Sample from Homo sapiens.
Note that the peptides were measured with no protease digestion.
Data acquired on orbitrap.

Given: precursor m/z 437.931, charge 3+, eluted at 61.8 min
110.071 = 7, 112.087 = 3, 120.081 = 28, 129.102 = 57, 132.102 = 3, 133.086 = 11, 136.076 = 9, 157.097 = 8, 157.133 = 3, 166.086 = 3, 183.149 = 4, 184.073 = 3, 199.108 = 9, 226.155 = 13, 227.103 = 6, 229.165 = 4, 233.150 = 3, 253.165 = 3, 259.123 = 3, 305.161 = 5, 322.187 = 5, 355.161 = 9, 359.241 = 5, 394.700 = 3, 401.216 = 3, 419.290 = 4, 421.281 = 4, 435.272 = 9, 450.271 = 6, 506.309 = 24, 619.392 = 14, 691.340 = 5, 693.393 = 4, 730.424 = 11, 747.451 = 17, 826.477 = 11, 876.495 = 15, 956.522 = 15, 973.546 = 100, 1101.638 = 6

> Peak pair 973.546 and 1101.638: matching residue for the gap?
Gap of 128.092 observed, consistent with residue mass 128.095 for lysine (K).

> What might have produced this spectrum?
#1 LPKPEQLAIRF	99%

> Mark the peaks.
immonium R-NH3 at 112.087; immonium F at 120.081; y(1) at 166.086; a(2) at 183.149; PE-CO internal at 199.108; PK internal at 226.155; PE internal at 227.103; y(2)-NH3 at 305.161; y(2) at 322.187; PEQ internal at 355.161; y(3) at 435.272; y(4) at 506.309; y(5) at 619.392; b(6) at 693.393; y(6)-NH3 at 730.424; y(6) at 747.451; y(7) at 876.495; y(8)-NH3 at 956.522; y(8) at 973.546; y(9) at 1101.638

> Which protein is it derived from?
E3 SUMO-protein ligase RanBP2 (RANBP2, P49792), residues 1275 to 1285.